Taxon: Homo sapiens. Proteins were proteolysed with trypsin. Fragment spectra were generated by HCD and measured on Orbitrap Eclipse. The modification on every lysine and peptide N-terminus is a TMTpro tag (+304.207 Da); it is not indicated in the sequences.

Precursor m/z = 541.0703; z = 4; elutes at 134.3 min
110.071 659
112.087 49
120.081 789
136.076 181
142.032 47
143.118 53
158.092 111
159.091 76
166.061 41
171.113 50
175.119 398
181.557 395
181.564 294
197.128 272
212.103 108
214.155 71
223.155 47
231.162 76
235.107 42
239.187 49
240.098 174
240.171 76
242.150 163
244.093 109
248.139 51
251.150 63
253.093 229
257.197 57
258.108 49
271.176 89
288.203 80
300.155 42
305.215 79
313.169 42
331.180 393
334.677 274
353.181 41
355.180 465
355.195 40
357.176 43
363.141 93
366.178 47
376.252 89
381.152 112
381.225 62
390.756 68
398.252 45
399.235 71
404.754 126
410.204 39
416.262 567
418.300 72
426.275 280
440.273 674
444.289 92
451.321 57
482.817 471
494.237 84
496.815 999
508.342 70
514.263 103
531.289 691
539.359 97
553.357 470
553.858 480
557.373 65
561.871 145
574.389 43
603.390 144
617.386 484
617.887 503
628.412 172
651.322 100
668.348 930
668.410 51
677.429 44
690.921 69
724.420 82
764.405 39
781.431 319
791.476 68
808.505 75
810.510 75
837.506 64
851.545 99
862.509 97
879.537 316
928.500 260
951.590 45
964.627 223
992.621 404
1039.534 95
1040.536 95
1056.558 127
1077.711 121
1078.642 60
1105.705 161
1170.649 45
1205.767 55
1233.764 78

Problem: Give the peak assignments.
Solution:
175.119 y1 +R
288.203 y2 +L
416.262 y3 +Q
531.289 y4 +D
668.348 y5 +H
334.677 y5++
781.431 y6 +L
928.500 y7 +F
1056.558 y8 +Q
231.162 b1++ +R
808.505 b4 +LAY
404.754 b4++
879.537 b5 +A
440.273 b5++
992.621 b6 +I
496.815 b6++
1105.705 b7 +I
553.357 b7++
1233.764 b8 +Q
617.386 b8++
690.921 b9++ +F
158.092 y1-NH3
271.176 y2-NH3
398.252 y3-H2O
399.235 y3-NH3
514.263 y4-NH3
651.322 y5-NH3
764.405 y6-NH3
1039.534 y8-NH3
557.373 b2-NH3
628.412 b3-NH3
791.476 b4-NH3
862.509 b5-NH3
851.545 a5
964.627 a6
1077.711 a7
1205.767 a8
214.155 internal-IQ-CO
223.155 internal-LH-CO
235.107 internal-AY
242.150 internal-IQ
244.093 internal-DQ
251.150 internal-LH
253.093 internal-HD
357.176 internal-DQL
366.178 internal-LHD
381.152 internal-HDQ
426.275 internal-AIIQ
494.237 internal-LHDQ
110.071 imm. H
112.087 imm. R-NH3
120.081 imm. F
136.076 imm. Y
305.215 cleaved tag
553.858 b7++ isotope
617.887 b8++ isotope
1040.536 y8-NH3 isotope

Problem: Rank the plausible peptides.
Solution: RLAYAIIQFLHDQLR (almost certain)